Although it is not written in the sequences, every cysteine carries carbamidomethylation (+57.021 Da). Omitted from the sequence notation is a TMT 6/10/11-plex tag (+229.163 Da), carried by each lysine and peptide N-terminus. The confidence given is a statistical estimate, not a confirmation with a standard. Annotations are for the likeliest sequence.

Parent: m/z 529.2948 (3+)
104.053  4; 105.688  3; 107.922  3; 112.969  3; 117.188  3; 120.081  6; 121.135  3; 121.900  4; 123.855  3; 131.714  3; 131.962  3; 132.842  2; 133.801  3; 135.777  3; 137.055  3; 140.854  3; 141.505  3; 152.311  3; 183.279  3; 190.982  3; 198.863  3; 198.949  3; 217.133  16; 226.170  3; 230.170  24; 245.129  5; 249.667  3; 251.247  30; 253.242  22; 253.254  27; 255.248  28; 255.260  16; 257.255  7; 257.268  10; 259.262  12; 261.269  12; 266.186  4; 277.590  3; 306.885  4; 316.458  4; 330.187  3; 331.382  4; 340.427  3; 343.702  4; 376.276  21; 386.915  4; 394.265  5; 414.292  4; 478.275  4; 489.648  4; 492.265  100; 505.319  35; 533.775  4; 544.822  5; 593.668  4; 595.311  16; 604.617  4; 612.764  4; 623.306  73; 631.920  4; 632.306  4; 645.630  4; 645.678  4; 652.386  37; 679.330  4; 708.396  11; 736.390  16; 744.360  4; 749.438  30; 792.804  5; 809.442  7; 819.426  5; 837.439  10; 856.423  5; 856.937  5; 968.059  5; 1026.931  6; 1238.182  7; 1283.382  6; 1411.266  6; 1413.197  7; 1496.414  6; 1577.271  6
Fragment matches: y1 376.276; y2 505.319; y3 652.386; y4 749.438; b2 492.265; b3 623.306; b4 736.390; b5 837.439; b5-H2O 819.426; a3 595.311; a4 708.396; a5 809.442; PF-CO internal 217.133; PF internal 245.129; imm. M 104.053; imm. F 120.081; intact tag 230.170
First choice: FDMITPFEK
How sure: 99%
Could also be: none found
Monoisotopic mass: 1584.8627 Da; Share of listed intensity explained: 52%; Backbone bonds with an ion: 7 of 8; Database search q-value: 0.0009; Taxon: Mytilus galloprovincialis

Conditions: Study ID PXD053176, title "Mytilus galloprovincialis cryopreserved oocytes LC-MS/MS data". Species: Mytilus galloprovincialis. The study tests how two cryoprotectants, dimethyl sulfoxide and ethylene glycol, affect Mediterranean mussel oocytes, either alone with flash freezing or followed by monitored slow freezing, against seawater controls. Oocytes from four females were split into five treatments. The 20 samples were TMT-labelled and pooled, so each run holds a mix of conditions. Conditions of this sample: material: oocytes; multiplexed conditions: seawater control, DMSO 1.5 M, ethylene glycol 1.5 M, each cryoprotectant with flash freezing or monitored slow freezing; fraction: 6. The proteins underwent trypsin digestion. Instrument: LTQ Orbitrap Elite.